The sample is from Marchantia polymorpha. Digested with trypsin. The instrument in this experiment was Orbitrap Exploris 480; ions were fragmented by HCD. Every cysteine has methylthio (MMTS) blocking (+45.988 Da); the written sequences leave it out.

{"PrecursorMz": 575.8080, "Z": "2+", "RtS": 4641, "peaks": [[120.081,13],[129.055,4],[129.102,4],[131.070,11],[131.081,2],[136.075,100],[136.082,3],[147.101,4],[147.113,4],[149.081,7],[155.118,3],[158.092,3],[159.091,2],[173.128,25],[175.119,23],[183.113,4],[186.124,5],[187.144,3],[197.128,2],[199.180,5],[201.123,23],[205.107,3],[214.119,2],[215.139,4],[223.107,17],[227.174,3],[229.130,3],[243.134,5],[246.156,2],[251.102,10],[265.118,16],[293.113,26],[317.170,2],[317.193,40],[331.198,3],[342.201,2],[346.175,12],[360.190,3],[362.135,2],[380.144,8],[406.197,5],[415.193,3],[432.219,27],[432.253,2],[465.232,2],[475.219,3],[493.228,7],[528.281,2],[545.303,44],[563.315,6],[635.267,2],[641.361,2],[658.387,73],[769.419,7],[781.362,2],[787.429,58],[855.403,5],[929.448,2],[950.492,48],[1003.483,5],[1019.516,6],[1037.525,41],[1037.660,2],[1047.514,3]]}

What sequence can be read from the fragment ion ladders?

The precursor's neutral mass is 1149.601 Da, given m/z 575.8080 and charge 2+.

y ladder as read from the C-terminus, with water plus a proton (19.018) as the base:
y1 175.119: +156.101 = R
y2 246.156: +71.037 = A
y3 317.193: +71.037 = A
y4 432.219: +115.026 = D
y5 545.303: +113.084 = L/I
y6 658.387: +113.084 = L/I
y7 787.429: +129.042 = E
y8 950.492: +163.063 = Y
y9 1037.525: +87.033 = S
Remainder from the last y ion to MH+: 113.08 = L/I

b series read N-terminus first; origin at a proton (1.007):
b2 201.123: +200.116 = possibly L/I + S, or T + V (order not shown)
b4 493.228: +292.105 = possibly E + Y (order not shown)

Sequence matched: LSYELIDAAR (theoretical mass 1149.603 Da). These steps cannot tell L from I.

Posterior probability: 0.99
Ions assigned: 136.075 immonium Y; 158.092 y(1)-NH3; 173.128 a(2); 175.119 y(1); 183.113 b(2)-H2O; 199.180 internal LI-CO; 201.123 b(2); 215.139 internal EL-CO; 223.107 internal SY-CO; 227.174 internal LI; 229.130 y(2)-NH3; 243.134 internal EL; 246.156 y(2); 251.102 internal SY; 265.118 internal YE-CO; 293.113 internal YE; 317.193 y(3); 342.201 internal LID; 346.175 b(3)-H2O; 362.135 internal SYE-H2O; 380.144 internal SYE; 406.197 internal YEL; 415.193 y(4)-NH3; 432.219 y(4); 465.232 a(4); 475.219 b(4)-H2O; 493.228 b(4); 528.281 y(5)-NH3; 545.303 y(5); 641.361 y(6)-NH3; 658.387 y(6); 769.419 y(7)-H2O; 787.429 y(7); 950.492 y(8); 1019.516 y(9)-H2O; 1037.525 y(9)